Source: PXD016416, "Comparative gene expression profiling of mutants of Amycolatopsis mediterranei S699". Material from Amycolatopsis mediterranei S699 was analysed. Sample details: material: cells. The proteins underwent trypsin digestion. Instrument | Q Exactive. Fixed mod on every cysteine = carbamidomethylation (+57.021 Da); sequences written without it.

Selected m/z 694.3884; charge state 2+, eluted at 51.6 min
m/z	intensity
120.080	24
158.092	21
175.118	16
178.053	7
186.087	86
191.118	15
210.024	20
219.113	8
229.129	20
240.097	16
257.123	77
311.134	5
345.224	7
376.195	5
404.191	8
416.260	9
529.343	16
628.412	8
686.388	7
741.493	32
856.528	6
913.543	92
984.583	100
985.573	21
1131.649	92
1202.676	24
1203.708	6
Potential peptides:
  NAAFAGDLVLAGLR, probability 0.99
Calculated mass: 1386.7619 Da
Intensity explained: 91%
Cleavages seen: 11 of 13
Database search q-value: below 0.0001
Protein match: Dihydrolipoamide dehydrogenase (RAM_10650, A0A9R0U7K6)
Residues: 200-213
Observed mass: 1386.762 Da
Matched peaks:
| m/z | ion |
|---|---|
| 120.080 | immonium F |
| 158.092 | a2 |
| 175.118 | y1 |
| 186.087 | b2 |
| 191.118 | int. AF-28 |
| 219.113 | int. AF |
| 229.129 | a3 |
| 240.097 | b3-17 |
| 257.123 | b3 |
| 345.224 | y3 |
| 376.195 | a4 |
| 404.191 | b4 |
| 416.260 | y4 |
| 529.343 | y5 |
| 628.412 | y6 |
| 741.493 | y7 |
| 856.528 | y8 |
| 913.543 | y9 |
| 984.583 | y10 |
| 1131.649 | y11 |
| 1202.676 | y12 |